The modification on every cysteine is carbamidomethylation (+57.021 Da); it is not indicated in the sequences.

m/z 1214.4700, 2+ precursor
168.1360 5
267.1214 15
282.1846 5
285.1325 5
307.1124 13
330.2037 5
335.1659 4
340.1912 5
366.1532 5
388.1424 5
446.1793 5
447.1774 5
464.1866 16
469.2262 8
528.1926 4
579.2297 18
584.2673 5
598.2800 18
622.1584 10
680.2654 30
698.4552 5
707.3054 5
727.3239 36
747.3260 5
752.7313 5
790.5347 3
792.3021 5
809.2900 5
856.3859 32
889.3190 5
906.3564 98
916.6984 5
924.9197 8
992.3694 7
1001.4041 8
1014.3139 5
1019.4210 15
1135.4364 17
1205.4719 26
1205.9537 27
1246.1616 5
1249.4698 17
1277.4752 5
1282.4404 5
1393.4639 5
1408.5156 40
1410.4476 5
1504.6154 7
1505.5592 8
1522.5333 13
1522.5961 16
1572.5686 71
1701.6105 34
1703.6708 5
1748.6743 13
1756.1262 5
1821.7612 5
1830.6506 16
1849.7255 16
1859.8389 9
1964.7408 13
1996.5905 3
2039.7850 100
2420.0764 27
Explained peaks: {"b5": 388.1424, "y3-H2O": 446.1793, "y3": 464.1866, "internal PLEE": 469.2262, "y4": 579.2297, "b7": 598.2800, "y5": 680.2654, "b8": 727.3239, "y7-NH3": 889.3190, "y7": 906.3564, "b10-H2O": 1001.4041, "b10": 1019.4210, "y9": 1135.4364, "precursor-H2O(2+)": 1205.4719, "precursor-NH3(2+)": 1205.9537, "y10": 1249.4698, "b13": 1408.5156, "b14-NH3": 1505.5592, "b14": 1522.5961, "y12": 1572.5686, "y13": 1701.6105, "b16": 1748.6743, "y14": 1830.6506, "b17": 1849.7255, "b18": 1964.7408}
Sequence: AGGSDPLEEYCNDNPETDECR
Certainty: 99%
Elemental formula: C95H142N28O43S2
Bonds covered: 12 of 20
Protein: Calvin cycle protein CP12-1, chloroplastic (CP12-1, O22914)
Location: 100-120
Organism: Arabidopsis thaliana
Precursor neutral mass: 2426.925 Da
Order taken from the database: A1-D5, P6-L7, P15-E16, E19-R21

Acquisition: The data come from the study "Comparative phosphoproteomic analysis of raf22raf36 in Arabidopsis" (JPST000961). Source organism: Arabidopsis thaliana. Proteolysis: trypsin. Instrument: TripleTOF 5600.